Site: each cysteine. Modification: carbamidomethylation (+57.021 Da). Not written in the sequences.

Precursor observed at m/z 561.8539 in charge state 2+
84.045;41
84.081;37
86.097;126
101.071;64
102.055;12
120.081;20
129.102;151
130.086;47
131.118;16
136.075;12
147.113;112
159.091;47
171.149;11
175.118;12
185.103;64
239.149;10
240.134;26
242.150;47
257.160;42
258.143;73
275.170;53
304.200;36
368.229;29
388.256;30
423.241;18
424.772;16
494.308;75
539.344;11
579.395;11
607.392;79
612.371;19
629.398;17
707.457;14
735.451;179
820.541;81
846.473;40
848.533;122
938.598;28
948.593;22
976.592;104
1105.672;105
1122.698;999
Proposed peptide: [Formyl]-RPLVLQLQK - 0.80
Marked peaks:
84.045;41 [immonium Q-NH3]
84.081;37 [immonium K-NH3]
86.097;126 [immonium L/I]
101.071;64 [immonium Q]
102.055;12 [?]
120.081;20 [?]
129.102;151 [y1-H2O]
130.086;47 [y1-NH3]
131.118;16 [?]
136.075;12 [?]
147.113;112 [y1]
159.091;47 [?]
171.149;11 [?]
175.118;12 [?]
185.103;64 [b1]
239.149;10 [?]
240.134;26 [?]
242.150;47 [?]
257.160;42 [y2-H2O]
258.143;73 [y2-NH3]
275.170;53 [y2]
304.200;36 [b5++]
368.229;29 [b6++]
388.256;30 [y3]
423.241;18 [?]
424.772;16 [b7++]
494.308;75 [b4]
539.344;11 [?]
579.395;11 [a5]
607.392;79 [b5]
612.371;19 [y5-NH3]
629.398;17 [y5]
707.457;14 [a6]
735.451;179 [b6]
820.541;81 [a7]
846.473;40 [?]
848.533;122 [b7]
938.598;28 [y8]
948.593;22 [a8]
976.592;104 [b8]
1105.672;105 [?]
1122.698;999 [precursor]

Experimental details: The sample was taken from Arabidopsis thaliana. Conditions of this sample: strain: Col-0; material: root; treatment: biotin 150 µM, 1 h; extract: streptavidin pull-down of biotinylated proteins. Digestion was done with trypsin. The experiment used Q Exactive HF as its mass spectrometer. The software merged each recognised isotope cluster into one peak at charge 1.